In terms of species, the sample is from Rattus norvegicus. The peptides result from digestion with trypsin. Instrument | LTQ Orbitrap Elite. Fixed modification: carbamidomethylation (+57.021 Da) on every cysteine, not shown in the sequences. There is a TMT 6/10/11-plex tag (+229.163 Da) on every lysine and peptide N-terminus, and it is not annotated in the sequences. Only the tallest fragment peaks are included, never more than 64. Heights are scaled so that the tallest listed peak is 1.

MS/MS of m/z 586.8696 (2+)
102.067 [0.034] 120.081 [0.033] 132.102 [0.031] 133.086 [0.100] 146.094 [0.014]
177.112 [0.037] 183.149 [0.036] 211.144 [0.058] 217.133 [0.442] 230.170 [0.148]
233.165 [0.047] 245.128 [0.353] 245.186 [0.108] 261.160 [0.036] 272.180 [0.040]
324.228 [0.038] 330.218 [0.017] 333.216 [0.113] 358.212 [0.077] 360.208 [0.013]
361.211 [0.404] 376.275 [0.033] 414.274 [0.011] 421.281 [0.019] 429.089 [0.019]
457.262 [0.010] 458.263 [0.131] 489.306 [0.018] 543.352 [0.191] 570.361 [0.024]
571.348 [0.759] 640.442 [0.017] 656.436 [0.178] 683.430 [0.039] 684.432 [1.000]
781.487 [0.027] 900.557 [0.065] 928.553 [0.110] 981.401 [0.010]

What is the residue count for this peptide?
A total of 8 residues.

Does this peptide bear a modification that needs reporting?
None.

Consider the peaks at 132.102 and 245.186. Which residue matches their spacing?
They sit 113.084 apart, and that matches leucine or isoleucine (L/I) (residue mass 113.084).

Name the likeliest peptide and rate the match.
1. MPIIPFLL, probability 0.99

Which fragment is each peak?
120.08 [immonium F], 132.10 [y1], 183.15 [PI-CO internal], 211.14 [PI internal], 217.13 [PF-CO internal], 230.17 [intact tag], 233.17 [FL-CO internal], 245.13 [PF internal], 245.19 [y2], 261.16 [FL internal], 324.23 [PII internal], 333.22 [a1], 358.21 [IPF internal], 361.21 [b1], 421.28 [PIIP internal], 458.26 [b2], 489.31 [y4], 543.35 [a3], 571.35 [b3], 656.44 [a4], 684.43 [b4], 781.49 [b5], 900.56 [a6], 928.55 [b6]